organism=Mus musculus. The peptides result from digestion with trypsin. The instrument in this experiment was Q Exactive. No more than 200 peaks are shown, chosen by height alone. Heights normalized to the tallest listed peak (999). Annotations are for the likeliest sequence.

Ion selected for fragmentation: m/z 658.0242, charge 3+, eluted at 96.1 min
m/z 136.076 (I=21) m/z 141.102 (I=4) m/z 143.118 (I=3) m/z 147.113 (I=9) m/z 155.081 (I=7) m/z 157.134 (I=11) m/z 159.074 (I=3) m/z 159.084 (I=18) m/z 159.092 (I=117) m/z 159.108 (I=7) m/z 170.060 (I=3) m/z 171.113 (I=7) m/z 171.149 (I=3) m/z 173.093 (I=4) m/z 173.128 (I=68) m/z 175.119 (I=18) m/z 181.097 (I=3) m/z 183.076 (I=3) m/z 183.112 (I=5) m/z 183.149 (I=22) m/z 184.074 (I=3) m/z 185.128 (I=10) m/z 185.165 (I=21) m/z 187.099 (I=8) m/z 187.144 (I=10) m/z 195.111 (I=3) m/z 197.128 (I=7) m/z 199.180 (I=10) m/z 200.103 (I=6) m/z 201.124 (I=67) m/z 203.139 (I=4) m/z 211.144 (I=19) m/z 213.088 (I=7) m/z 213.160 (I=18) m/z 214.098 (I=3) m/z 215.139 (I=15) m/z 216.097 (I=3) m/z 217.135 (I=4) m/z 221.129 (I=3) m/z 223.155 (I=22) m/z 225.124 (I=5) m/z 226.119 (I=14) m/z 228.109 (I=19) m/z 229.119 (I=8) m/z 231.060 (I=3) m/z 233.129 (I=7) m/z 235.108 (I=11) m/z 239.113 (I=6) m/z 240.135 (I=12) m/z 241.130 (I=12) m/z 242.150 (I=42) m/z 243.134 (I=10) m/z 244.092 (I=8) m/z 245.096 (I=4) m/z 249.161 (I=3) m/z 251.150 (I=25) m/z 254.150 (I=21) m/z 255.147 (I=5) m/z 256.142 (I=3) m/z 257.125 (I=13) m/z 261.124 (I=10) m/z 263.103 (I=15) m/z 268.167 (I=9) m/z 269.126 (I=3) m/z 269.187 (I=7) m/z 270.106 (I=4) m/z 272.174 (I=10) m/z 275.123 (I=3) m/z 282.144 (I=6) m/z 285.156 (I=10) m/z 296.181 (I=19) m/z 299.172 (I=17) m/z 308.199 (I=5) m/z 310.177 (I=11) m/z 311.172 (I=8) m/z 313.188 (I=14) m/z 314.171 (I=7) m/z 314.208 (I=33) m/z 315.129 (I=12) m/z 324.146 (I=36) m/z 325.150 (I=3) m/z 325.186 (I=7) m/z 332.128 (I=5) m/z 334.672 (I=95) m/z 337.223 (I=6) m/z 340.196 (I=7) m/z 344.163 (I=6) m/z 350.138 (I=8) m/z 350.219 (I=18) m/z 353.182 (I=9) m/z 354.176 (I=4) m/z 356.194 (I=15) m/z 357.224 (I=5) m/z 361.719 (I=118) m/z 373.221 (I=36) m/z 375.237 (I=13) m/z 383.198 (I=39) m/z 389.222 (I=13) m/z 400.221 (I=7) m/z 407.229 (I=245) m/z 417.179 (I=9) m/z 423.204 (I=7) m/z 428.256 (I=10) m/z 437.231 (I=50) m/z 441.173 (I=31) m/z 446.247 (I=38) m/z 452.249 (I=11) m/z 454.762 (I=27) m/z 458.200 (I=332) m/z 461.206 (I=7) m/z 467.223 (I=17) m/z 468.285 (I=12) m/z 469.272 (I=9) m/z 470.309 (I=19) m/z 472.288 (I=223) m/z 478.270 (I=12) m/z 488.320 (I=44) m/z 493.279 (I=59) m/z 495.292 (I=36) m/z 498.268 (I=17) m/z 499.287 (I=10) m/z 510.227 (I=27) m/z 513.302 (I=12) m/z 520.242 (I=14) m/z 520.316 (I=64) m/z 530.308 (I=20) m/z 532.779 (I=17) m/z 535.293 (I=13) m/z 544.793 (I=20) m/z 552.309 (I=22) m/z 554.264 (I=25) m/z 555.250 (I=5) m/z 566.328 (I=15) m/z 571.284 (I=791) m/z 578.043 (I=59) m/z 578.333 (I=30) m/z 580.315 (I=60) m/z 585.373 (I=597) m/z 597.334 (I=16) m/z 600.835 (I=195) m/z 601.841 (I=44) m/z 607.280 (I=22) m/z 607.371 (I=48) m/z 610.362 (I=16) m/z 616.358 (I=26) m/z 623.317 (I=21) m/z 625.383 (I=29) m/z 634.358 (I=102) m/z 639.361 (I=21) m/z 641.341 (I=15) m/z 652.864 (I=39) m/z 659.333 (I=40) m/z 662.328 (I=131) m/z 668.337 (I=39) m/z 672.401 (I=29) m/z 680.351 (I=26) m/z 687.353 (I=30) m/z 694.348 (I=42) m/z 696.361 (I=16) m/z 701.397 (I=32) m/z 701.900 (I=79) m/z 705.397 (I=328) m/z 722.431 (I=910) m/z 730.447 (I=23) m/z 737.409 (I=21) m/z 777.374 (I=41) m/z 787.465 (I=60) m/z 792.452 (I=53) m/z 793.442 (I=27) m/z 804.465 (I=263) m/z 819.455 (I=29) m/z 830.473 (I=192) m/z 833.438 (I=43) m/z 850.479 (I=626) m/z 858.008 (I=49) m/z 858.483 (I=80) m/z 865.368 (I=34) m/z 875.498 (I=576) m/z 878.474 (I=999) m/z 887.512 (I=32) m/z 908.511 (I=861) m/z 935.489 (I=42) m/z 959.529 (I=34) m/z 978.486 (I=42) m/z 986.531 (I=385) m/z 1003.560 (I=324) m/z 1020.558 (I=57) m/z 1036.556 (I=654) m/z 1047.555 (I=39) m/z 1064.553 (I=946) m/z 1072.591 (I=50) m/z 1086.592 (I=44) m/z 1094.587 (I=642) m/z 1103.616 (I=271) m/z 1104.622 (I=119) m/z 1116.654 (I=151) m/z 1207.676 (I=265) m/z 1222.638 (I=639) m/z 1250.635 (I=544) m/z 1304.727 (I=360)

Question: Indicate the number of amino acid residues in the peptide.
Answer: Number of residues: 16.

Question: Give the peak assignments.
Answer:
y2 +RP 272.174
y3 +T 373.221
y4 +V 472.288
y5 +I 585.373
y6 +H 722.431
y6^2 361.719
y7 +W 908.511
y7^2 454.762
y8 +W 1094.587
y9 +L 1207.676
y10 +P 1304.727
y10^2 652.864
y11^2 +P 701.397
b4 458.200
b5 +L 571.284
b6 +P 668.337
b6^2 334.672
b7^2 +P 383.198
b8 +L 878.474
b9 +W 1064.553
b9^2 532.779
b10 +W 1250.635
b11^2 +H 694.348
y2-17 255.147
y3-17 356.194
y7-17^2 446.247
b2-17 269.126
b4-17 441.173
a8 850.479
a9 1036.556
a10 1222.638
precursor^2 986.531
int VT-28 173.128
int VT-18 183.112
int LP-28 183.149
int IV-28 185.165
int PP 195.111
int VT 201.124
int LP 211.144
int IV 213.160
int HI-28 223.155
int DL 229.119
int HI 251.150
int LPP 308.199
int IVT 314.208
int WH 324.146
int HIV 350.219
int VTR 357.224
int WHI 437.231
int IVTR 470.309
int WWH 510.227
Imm-W 159.092
int WH+i 325.150

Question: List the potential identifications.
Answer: REGDLPPLWWHIVTRP, near certain

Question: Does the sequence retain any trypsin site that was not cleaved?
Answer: 1, namely after R1.

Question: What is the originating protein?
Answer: NADH dehydrogenase [ubiquinone] 1 beta subcomplex subunit 9 (Ndufb9, Q9CQJ8), residues 159 to 174.

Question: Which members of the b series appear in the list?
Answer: b4, b5, b6, b7, b8, b9, b10 and b11.